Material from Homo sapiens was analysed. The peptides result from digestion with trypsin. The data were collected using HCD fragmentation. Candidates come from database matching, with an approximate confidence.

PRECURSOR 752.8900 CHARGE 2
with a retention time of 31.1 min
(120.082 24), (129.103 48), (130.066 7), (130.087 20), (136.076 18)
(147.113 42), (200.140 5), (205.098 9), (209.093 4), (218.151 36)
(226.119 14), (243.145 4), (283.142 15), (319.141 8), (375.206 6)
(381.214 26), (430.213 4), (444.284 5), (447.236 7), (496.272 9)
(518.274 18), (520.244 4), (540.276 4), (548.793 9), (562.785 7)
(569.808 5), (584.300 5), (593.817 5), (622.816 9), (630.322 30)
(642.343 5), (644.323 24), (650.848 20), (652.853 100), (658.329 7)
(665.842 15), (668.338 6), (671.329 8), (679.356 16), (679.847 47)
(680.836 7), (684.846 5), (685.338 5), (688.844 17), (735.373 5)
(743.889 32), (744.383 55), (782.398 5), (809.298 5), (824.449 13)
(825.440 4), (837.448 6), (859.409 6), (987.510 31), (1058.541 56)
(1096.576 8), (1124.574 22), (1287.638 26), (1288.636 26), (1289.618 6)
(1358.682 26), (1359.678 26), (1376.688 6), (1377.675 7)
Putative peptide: FGNKAYRTWYAK
Match confidence: firm, 99%
Modifications: none | Precursor error: +2.1 ppm | Observed mass: 1503.765 Da
Labelled peaks:
1058.541 → y8
744.383 → parent-NH3(2+)
129.103 → y1-H2O
679.847 → b11(2+)
147.113 → y1
218.151 → y2
743.889 → parent-H2O(2+)
987.510 → y7
1359.678 → b11 iso1
1288.636 → b10 iso1
1287.638 → b10
1358.682 → b11
381.214 → y3
120.082 → F immonium
644.323 → b10(2+)
1124.574 → b9
650.848 → y10(2+)
130.087 → y1-NH3
518.274 → b5
136.076 → Y immonium
679.356 → y11(2+)
824.449 → y6
205.098 → b2
319.141 → b3
1096.576 → a9
671.329 → b11-NH3(2+)
447.236 → b4
562.785 → b9(2+)
668.338 → y5
837.448 → b7
200.140 → y2-H2O
593.817 → y9(2+)
642.343 → y10-NH3(2+)
430.213 → b4-NH3
243.145 → internal-NK